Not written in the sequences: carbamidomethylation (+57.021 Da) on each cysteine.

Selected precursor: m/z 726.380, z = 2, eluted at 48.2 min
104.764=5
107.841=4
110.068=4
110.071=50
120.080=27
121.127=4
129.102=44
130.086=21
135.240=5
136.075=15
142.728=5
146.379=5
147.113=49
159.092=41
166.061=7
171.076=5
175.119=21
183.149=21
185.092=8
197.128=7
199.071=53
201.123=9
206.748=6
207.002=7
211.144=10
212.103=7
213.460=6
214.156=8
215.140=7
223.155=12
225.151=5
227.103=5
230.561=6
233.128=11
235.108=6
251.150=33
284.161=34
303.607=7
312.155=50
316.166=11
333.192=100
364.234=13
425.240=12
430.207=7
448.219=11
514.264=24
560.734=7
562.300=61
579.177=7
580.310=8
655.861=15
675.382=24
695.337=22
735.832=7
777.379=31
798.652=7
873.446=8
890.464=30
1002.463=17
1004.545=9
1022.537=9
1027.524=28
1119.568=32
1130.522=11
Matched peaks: immonium H at 110.071 | y_1-H2O+ at 129.102 | y_1-NH3+ at 130.086 | y_1+ at 147.113 | immonium W at 159.092 | a_2+ at 171.076 | b_2+ at 199.071 | int IS at 201.123 | int LH-CO at 223.155 | int LH at 251.150 | a_3+ at 284.161 | b_3+ at 312.155 | y_2-NH3+ at 316.166 | y_2+ at 333.192 | int LLH at 364.234 | b_4+ at 425.240 | y_3-H2O+ at 430.207 | y_3+ at 448.219 | y_8++ at 514.264 | b_5+ at 562.300 | y_11++ at 655.861 | b_6+ at 675.382 | y_6+ at 777.379 | b_8-H2O+ at 873.446 | y_7+ at 890.464 | b_9+ at 1004.545 | y_8+ at 1027.524 | b_10+ at 1119.568
Proposed sequence: [Delta:H(2)C(2)]-DGLLHISEIDWK
P(correct): 90%
Other candidates: -
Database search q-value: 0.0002; From protein: Polyribonucleotide nucleotidyltransferase (pnp, A0A2G9IGZ6); Residues: 659-670; Organism: Prevotella intermedia; Precursor neutral mass: 1450.745 Da

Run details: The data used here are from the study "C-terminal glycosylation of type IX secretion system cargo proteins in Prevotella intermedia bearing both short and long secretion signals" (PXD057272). organism=Prevotella intermedia ATCC 25611 = DSM 20706. Sample details: strain: ATCC 25611; medium: brain-heart infusion and tryptic soy broth with hemin, vitamin K and cysteine; time: 24 h growth. The protease used was trypsin. The measurements were made on Orbitrap Fusion Lumos.